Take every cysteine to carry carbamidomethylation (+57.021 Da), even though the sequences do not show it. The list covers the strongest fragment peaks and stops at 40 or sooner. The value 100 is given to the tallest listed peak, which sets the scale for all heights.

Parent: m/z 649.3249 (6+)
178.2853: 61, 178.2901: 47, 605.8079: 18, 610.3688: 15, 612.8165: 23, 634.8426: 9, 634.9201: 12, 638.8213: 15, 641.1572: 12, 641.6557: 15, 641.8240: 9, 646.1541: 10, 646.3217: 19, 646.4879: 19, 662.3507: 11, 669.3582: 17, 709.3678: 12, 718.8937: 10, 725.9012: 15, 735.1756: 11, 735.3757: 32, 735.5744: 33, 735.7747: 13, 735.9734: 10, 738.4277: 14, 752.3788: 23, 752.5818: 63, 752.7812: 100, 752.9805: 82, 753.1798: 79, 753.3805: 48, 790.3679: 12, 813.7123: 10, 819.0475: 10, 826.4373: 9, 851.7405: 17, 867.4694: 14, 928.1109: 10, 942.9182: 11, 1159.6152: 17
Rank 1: not identified
Observed mass: 3889.906 Da

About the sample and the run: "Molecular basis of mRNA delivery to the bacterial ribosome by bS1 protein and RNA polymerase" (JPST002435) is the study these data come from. Material from Escherichia coli was analysed. Recorded for this sample: fraction: peptide SEC fraction 5. Proteolytic enzyme: trypsin. The spectra come from Orbitrap Fusion Lumos, and fragmentation was by HCD.